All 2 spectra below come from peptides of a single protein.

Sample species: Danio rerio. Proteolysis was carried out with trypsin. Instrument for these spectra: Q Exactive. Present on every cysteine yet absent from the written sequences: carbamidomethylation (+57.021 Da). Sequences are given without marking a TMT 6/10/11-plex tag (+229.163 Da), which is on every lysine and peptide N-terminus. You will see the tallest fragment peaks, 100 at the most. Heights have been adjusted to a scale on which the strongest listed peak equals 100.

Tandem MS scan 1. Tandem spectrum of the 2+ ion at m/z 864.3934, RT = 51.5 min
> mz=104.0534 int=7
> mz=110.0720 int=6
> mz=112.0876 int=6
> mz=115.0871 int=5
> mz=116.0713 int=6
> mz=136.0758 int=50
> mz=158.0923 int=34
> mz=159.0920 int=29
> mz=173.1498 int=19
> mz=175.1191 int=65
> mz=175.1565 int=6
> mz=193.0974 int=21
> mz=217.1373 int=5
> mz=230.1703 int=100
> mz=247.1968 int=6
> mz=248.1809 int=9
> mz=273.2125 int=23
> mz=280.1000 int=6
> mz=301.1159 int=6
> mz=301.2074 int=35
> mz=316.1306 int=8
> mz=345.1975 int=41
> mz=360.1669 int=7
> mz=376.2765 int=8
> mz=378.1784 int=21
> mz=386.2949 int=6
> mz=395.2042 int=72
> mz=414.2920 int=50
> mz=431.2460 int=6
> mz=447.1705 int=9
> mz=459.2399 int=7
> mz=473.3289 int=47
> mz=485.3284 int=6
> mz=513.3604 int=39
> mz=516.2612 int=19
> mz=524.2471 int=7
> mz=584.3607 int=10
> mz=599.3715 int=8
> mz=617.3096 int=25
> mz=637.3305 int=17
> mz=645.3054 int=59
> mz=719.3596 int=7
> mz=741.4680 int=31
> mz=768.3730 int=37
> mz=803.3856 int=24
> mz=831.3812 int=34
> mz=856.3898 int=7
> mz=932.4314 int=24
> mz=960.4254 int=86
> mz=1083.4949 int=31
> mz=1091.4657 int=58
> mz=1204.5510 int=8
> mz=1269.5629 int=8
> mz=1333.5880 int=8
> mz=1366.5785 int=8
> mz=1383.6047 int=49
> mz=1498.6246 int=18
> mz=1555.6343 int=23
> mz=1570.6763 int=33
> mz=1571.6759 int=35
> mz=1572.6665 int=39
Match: DNGEWEMIEGYR (almost certain)
Peak assignments: y1 (175.1191), y3 (395.2042), y4 (524.2471), y5 (637.3305), y6 (768.3730), y8 (1083.4949), y10 (1269.5629), y11 (1383.6047), b1 (345.1975), b2 (459.2399), b3 (516.2612), b4 (645.3054), b5 (831.3812), b6 (960.4254), b7 (1091.4657), b8 (1204.5510), b9 (1333.5880), y1-NH3 (158.0923), y3-NH3 (378.1784), y11-NH3 (1366.5785), a2 (431.2460), a4 (617.3096), a5 (803.3856), a6 (932.4314), NGE internal (301.1159), EW internal (316.1306), WEM internal (447.1705), imm(M) (104.0534), imm(R-NH3) (112.0876), imm(Y) (136.0758), imm(W) (159.0920), whole tag (230.1703)

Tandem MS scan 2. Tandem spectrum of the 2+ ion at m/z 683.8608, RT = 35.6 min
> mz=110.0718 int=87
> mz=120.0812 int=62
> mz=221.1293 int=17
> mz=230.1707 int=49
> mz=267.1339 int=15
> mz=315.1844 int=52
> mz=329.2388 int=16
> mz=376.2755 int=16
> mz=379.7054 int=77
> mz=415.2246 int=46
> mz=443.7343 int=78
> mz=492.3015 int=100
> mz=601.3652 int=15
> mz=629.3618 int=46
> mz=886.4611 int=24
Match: VYHEAGLTFT (almost certain)
Peak assignments: y2 (267.1339), b1 (329.2388), b2 (492.3015), b3 (629.3618), b5^2 (415.2246), b6 (886.4611), b6^2 (443.7343), a3 (601.3652), imm(H) (110.0718), imm(F) (120.0812), whole tag (230.1707)

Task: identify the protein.
Glutamate dehydrogenase 1, mitochondrial (glud1a, Q6NZ29).

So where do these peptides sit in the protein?
DNGEWEMIEGYR (111-122), VYHEAGLTFT (535-544).

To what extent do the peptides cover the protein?
4% of the sequence (22 out of 544 residues).